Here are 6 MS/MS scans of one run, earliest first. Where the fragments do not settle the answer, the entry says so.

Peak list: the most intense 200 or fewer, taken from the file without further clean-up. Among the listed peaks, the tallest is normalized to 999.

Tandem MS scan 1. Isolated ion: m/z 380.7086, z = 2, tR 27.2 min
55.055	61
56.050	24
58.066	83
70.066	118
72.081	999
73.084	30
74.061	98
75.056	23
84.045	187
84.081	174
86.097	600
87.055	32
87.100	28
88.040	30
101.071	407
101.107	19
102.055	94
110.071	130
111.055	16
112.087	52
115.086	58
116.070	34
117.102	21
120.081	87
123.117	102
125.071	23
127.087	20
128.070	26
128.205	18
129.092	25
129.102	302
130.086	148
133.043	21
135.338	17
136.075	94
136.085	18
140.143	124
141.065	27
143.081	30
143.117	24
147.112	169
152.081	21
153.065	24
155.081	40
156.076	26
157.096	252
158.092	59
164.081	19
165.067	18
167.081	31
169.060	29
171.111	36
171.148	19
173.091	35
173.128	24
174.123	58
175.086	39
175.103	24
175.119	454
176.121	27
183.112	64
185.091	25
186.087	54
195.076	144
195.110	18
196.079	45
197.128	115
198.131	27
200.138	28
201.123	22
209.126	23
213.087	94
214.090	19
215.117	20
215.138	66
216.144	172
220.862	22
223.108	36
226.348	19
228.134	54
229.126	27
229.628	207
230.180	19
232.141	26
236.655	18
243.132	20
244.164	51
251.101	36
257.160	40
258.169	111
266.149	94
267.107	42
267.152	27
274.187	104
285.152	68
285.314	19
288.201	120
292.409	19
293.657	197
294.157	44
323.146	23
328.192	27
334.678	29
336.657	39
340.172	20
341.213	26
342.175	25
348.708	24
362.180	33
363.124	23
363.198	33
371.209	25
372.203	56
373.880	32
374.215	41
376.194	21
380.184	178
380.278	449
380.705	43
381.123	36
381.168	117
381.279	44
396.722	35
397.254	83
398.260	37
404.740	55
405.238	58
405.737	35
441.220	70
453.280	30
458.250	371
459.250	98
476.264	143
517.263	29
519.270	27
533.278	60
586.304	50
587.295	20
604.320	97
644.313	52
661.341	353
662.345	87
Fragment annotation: no ion series assigned
Putative peptide: not identified
Precursor neutral mass: 759.403 Da

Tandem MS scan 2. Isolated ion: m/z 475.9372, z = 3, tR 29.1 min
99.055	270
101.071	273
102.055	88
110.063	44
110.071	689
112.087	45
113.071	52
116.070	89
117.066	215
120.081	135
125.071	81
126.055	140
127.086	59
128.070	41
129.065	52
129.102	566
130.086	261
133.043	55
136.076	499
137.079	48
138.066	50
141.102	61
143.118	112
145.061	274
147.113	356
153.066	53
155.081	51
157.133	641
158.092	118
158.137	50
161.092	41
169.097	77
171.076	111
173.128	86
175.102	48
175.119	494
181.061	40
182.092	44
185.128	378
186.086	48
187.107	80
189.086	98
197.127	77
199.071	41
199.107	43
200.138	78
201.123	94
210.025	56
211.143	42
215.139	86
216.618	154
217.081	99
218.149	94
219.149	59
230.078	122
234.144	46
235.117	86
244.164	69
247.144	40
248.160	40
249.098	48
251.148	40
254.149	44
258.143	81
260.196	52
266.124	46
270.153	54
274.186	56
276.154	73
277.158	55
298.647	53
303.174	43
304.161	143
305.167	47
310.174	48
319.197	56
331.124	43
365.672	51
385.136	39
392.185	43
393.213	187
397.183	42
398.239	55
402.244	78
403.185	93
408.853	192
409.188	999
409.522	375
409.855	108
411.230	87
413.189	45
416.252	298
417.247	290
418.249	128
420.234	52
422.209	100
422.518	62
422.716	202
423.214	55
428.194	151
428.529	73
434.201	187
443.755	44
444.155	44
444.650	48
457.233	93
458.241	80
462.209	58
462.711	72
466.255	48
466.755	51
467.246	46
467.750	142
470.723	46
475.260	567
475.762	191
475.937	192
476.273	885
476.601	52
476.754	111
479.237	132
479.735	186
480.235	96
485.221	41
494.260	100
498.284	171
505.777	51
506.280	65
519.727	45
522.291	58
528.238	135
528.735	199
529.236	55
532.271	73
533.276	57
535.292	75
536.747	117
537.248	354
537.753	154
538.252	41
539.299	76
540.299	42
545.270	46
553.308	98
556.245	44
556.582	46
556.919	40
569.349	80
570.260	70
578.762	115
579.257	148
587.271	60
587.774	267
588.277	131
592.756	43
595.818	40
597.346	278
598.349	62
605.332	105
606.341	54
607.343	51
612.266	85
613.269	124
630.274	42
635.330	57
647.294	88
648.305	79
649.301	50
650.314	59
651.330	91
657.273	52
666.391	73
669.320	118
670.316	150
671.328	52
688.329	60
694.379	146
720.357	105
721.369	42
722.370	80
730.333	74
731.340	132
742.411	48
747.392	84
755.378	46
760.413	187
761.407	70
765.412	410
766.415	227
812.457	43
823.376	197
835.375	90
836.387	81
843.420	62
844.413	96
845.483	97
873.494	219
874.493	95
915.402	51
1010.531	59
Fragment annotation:
147.113  y1
218.149  y2
319.197  y3
416.252  y4
553.308  y5
666.391  y6
498.284  b4
597.346  b5
760.413  b6
873.494  b7
505.777  b8^2
129.102  y1-18
130.086  y1-17
200.138  y2-18
201.123  y2-17
398.239  y4-18
535.292  y5-18
595.818  b10-18^2
143.118  a1
569.349  a5
475.937  prec^3
434.201  internal GNVY
110.071  Imm-H
112.087  Imm-R-17
136.076  Imm-Y
137.079  Imm-Y 13C
506.280  b8^2 13C
598.349  b5 13C
874.493  b7 13C
Putative peptide: (cam)-IRGNVYIHPTAK, uncertain
Precursor neutral mass: 1424.790 Da

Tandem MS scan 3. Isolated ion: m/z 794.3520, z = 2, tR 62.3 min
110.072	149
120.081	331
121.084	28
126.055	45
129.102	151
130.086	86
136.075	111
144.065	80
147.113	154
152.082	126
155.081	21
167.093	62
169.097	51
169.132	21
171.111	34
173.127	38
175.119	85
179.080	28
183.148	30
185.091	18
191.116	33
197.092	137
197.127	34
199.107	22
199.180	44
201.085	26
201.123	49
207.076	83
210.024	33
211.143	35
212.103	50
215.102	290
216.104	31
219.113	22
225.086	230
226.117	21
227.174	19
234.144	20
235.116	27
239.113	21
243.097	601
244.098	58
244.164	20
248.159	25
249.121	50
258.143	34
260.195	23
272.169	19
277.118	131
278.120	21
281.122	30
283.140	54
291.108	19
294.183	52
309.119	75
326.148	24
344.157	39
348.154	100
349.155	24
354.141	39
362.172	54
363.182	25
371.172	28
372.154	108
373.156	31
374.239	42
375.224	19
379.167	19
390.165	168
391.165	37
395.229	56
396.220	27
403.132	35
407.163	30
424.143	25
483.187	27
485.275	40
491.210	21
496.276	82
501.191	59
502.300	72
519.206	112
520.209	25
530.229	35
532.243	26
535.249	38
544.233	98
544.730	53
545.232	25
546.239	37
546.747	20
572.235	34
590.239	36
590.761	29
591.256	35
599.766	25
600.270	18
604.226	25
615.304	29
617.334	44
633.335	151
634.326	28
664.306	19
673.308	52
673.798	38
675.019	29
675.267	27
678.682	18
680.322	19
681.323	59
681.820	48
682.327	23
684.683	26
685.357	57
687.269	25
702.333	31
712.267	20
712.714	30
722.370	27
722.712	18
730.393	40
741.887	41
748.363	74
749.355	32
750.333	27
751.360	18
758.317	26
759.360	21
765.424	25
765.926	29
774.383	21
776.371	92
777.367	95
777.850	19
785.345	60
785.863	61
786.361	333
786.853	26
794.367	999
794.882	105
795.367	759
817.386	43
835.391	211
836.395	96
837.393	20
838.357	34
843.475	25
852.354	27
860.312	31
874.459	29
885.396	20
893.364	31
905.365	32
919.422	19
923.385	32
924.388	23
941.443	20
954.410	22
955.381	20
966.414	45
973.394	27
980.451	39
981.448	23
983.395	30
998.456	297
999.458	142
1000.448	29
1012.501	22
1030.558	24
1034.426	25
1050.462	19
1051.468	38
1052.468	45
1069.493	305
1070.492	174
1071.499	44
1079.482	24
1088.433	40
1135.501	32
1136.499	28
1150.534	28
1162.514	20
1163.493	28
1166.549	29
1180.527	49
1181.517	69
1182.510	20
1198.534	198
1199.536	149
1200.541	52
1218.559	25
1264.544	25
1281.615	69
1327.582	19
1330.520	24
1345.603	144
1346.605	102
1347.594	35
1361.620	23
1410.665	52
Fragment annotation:
147.113  y1
294.183  y2
395.229  y3
496.276  y4
633.335  y5
748.363  y6
835.391  y7
998.456  y8
1069.493  y9
535.249  y9^2
1198.534  y10
599.766  y10^2
1345.603  y11
673.308  y11^2
243.097  b2
390.165  b3
519.206  b4
590.239  b5
129.102  y1-18
130.086  y1-17
817.386  y7-18
980.451  y8-18
1052.468  y9-17
1180.527  y10-18
1181.517  y10-17
590.761  y10-18^2
591.256  y10-17^2
1327.582  y11-18
664.306  y11-18^2
225.086  b2-18
372.154  b3-18
501.191  b4-18
572.235  b5-18
144.065  a1
215.102  a2
362.172  a3
491.210  a4
785.345  prec-18^2
191.116  internal AF-28
201.085  internal EA
219.113  internal AF
239.113  internal HT
249.121  internal TF
277.118  internal FE
348.154  internal AFE
354.141  internal DHT
110.072  Imm-H
120.081  Imm-F
136.075  Imm-Y
121.084  Imm-F 13C
216.104  a2 13C
244.098  b2 13C
278.120  internal FE 13C
349.155  internal AFE 13C
373.156  b3-18 13C
391.165  b3 13C
520.209  b4 13C
600.270  y10^2 13C
836.395  y7 13C
837.393  y7 13C2
981.448  y8-18 13C
999.458  y8 13C
1070.492  y9 13C
1071.499  y9 13C2
1199.536  y10 13C
1200.541  y10 13C2
1346.605  y11 13C
Putative peptide: (ac)-EAFEAYSDHTTFK, favoured
Precursor neutral mass: 1586.689 Da

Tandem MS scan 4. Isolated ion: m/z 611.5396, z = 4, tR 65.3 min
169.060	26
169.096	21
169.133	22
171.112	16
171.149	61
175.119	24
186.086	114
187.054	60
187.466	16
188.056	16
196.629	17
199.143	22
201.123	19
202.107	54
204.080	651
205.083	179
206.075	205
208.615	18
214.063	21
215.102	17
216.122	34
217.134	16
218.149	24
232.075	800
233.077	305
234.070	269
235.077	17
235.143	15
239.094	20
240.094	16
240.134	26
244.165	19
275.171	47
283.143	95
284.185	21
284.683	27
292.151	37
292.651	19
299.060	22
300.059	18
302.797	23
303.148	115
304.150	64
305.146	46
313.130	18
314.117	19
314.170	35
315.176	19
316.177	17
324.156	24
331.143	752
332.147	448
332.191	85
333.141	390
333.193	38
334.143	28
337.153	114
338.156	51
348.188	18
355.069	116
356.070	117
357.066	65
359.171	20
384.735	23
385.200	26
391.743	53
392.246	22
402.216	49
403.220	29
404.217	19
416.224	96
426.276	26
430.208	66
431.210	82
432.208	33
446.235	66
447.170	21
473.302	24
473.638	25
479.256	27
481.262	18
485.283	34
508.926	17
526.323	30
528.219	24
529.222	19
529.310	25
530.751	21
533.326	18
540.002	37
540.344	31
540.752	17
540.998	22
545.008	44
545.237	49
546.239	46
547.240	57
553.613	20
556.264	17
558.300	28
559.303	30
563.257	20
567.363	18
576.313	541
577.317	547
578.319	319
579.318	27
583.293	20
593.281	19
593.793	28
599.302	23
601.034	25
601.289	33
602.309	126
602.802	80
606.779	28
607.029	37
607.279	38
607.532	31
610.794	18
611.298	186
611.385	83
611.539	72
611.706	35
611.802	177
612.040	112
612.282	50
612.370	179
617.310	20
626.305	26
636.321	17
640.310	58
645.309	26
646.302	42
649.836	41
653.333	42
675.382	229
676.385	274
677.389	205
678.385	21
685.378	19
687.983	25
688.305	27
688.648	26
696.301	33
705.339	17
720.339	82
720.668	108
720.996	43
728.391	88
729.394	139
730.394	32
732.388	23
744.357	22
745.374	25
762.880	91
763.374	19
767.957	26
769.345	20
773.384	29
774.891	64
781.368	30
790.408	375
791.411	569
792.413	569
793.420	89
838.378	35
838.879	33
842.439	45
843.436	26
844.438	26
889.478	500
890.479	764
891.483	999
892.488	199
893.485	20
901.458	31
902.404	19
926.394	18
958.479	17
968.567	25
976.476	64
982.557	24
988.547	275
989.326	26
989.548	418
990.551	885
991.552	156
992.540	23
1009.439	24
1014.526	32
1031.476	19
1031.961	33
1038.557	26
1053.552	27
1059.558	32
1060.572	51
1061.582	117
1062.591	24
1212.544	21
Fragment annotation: no ion series assigned
Putative peptide: no confident match
Precursor neutral mass: 2442.129 Da

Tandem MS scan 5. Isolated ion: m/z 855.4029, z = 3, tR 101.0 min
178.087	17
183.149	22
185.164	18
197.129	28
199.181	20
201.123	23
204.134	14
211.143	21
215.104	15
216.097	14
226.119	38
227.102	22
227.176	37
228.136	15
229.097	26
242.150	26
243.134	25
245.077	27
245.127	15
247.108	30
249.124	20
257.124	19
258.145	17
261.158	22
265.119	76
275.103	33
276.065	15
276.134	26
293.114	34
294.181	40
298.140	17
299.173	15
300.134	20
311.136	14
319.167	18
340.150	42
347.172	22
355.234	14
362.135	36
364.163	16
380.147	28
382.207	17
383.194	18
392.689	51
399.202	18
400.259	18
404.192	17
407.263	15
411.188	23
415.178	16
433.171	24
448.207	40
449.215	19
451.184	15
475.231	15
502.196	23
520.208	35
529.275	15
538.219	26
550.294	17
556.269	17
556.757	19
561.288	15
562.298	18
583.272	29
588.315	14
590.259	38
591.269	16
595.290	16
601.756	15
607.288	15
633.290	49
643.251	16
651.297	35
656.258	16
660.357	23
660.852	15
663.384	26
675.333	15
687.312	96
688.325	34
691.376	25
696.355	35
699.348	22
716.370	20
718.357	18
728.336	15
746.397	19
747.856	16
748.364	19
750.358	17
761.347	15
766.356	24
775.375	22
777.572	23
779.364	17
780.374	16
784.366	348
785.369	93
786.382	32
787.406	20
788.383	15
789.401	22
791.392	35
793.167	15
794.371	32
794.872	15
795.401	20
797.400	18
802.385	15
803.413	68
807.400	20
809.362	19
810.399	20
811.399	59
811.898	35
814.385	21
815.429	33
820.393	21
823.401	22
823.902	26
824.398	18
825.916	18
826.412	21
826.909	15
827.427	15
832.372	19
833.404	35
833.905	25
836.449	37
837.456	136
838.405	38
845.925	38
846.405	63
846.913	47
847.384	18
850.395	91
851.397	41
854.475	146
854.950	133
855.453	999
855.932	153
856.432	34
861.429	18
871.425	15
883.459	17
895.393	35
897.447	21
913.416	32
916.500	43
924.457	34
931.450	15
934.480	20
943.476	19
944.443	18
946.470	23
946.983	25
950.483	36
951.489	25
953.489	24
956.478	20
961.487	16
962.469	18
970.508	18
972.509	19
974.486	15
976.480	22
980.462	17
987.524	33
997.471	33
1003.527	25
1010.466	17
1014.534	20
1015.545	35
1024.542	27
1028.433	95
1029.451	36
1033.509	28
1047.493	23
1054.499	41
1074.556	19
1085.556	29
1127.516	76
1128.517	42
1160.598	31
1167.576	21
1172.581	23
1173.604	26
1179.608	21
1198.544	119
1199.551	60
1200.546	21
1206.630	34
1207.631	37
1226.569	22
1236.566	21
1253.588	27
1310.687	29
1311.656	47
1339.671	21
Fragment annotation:
364.163  y3
247.108  y4^2
590.259  y5
687.312  y6
784.366  y7
392.689  y7^2
913.416  y8
1028.433  y9
1127.516  y10
1198.544  y11
293.114  b2
380.147  b3
451.184  b4
538.219  b5
651.297  b6
779.364  b7
850.395  b8
997.471  b9
1253.588  b11
766.356  y7-18
895.393  y8-18
448.207  y8-18^2
775.375  y14-18^2
275.103  b2-18
362.135  b3-18
433.171  b4-18
520.208  b5-18
633.290  b6-18
761.347  b7-18
832.372  b8-18
1236.566  b11-17
265.119  a2
201.123  internal SI
215.104  internal VD
227.102  internal EP
242.150  internal IQ
245.077  internal DE
257.124  internal QQ
276.134  internal FQ
347.172  internal QAF
404.192  internal FQQ
475.231  internal QAFQ
785.369  y7 13C
851.397  b8 13C
1128.517  y10 13C
1199.551  y11 13C
1200.546  y11 13C2
Putative peptide: (ac)-SYSASIQAFQQIAVDEPPPEGC(cam)K, probable
Formula: C112H170N28O39S
Error: -1.2 ppm
Bonds covered: 18 of 22
Precursor neutral mass: 2563.187 Da
Residues the ladder does not order: S1-Y2, G21-K23

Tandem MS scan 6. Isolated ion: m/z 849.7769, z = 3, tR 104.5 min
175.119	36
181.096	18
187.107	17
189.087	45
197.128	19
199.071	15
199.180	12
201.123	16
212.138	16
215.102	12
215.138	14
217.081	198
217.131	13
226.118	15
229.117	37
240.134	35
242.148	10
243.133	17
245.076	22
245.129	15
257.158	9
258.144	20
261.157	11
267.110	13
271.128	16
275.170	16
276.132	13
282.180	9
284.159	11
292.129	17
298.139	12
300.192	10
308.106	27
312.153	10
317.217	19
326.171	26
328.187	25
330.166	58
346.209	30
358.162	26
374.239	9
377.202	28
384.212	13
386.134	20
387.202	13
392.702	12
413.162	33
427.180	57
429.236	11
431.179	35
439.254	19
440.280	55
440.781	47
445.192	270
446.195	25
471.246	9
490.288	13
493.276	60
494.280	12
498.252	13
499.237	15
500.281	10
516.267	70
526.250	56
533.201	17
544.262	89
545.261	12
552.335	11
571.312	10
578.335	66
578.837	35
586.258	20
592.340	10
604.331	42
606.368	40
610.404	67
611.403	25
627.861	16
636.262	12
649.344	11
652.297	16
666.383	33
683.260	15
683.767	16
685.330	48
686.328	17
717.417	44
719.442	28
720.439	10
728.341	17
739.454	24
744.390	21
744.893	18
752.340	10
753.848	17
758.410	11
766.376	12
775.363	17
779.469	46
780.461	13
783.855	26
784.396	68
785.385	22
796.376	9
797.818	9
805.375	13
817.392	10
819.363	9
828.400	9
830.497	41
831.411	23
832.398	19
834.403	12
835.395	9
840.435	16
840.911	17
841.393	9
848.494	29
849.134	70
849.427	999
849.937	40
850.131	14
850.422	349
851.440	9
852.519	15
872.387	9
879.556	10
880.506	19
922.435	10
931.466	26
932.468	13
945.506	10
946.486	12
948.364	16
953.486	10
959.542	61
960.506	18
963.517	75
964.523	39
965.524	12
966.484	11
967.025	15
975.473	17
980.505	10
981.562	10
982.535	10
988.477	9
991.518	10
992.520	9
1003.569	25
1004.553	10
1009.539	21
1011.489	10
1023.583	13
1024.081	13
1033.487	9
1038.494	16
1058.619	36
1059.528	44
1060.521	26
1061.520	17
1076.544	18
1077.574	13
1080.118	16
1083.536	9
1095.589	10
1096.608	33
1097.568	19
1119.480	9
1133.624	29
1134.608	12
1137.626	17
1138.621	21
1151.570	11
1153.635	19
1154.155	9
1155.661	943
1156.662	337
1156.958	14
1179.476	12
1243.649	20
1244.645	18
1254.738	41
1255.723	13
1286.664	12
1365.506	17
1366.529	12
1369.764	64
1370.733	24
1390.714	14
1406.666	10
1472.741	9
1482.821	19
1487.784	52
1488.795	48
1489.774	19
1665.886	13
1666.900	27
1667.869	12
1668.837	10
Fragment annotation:
175.119  y1
610.404  y5
739.454  y6
852.519  y7
981.562  y8
1096.608  y9
1243.649  y10
1390.714  y11
1487.784  y12
744.390  y12^2
267.110  b2
586.258  b5
685.330  b6
784.396  b7
392.702  b7^2
931.466  b8
1059.528  b9
766.376  b7-18
611.403  y5 13C
686.328  b6 13C
744.893  y12^2 13C
932.468  b8 13C
1244.645  y10 13C
1488.795  y12 13C
Putative peptide: HETFAVVFQPFFDEIEPPLKR isolated at M+1, probable
Formula: C122H176N28O32
Bonds covered: 14 of 20
Precursor neutral mass: 2546.309 Da (M+1 peak)
Residues the ladder does not order: H1-E2, T3-A5, P17-K20

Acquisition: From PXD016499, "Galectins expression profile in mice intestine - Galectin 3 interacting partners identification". The origin of the sample is Mus musculus. The sample: strain: C57BL/6; material: jejunum enterocytes. The enzyme used for digestion was trypsin. Fragmentation technique: HCD.